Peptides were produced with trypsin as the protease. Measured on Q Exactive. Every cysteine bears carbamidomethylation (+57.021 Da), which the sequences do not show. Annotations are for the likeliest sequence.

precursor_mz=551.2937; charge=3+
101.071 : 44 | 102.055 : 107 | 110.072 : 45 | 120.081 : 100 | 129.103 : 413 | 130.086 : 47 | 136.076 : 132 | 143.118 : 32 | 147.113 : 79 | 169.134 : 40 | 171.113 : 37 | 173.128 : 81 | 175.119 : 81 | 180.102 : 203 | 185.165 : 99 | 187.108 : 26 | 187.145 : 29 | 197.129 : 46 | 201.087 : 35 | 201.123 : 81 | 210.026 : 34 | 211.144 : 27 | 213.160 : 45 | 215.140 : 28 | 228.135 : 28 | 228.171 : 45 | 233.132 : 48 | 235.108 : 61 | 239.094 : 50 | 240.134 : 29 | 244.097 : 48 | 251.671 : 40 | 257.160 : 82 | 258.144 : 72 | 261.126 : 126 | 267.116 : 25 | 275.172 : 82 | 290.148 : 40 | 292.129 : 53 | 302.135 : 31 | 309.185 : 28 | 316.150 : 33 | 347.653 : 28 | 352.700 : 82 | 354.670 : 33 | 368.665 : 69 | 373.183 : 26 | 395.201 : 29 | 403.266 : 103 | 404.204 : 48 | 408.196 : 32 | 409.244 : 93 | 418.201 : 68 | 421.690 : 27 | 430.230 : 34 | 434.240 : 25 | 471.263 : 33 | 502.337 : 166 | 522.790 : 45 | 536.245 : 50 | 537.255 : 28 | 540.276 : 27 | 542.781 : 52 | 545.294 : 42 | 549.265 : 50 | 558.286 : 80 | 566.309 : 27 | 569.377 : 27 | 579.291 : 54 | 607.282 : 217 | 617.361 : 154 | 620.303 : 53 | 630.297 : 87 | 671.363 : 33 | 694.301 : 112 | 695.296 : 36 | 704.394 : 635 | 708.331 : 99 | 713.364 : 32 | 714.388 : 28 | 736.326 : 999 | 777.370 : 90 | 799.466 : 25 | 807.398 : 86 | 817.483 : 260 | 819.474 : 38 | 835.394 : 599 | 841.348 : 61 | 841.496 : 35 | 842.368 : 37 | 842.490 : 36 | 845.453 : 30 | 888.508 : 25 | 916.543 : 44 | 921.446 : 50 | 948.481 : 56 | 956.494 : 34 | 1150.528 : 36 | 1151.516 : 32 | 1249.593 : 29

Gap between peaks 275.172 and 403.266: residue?
Difference 128.094, in line with lysine (K) (residue mass 128.095).

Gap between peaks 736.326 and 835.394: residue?
A difference of 99.068 is observed; it matches valine (V), residue mass 99.068.

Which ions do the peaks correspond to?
[(101.071, "Q immonium"), (102.055, "E immonium"), (129.103, "y1-H2O"), (130.086, "y1-NH3"), (136.076, "Y immonium"), (147.113, "y1"), (173.128, "int. LS-CO"), (185.165, "int. VL-CO"), (201.087, "int. AE"), (201.123, "int. LS"), (213.160, "int. VL"), (228.171, "int. VK"), (235.108, "int. YA"), (251.671, "y4++"), (257.160, "y2-H2O"), (258.144, "y2-NH3"), (275.172, "y2"), (302.135, "int. SDV"), (309.185, "y5++"), (316.150, "int. LSD"), (352.700, "y6++"), (368.665, "b6++"), (373.183, "b3"), (403.266, "y3"), (409.244, "y7++"), (418.201, "b7++"), (430.230, "int. SDVK"), (502.337, "y4"), (536.245, "b4"), (545.294, "precursor-H2O+++"), (579.291, "a5"), (607.282, "b5"), (617.361, "y5"), (704.394, "y6"), (708.331, "a6"), (736.326, "b6"), (799.466, "y7-H2O"), (807.398, "a7"), (817.483, "y7"), (835.394, "b7"), (916.543, "y8"), (948.481, "b8"), (1150.528, "b10"), (1249.593, "b11")]

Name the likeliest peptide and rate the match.
SREYAEVLSDVKQK (near certain)

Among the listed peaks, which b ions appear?
b3, b4, b5, b6, b7, b8, b10 and b11.

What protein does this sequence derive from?
H-NS histone family protein (C7S16_3828, A0AAW9D6T7, Burkholderia thailandensis), residues 23 to 36.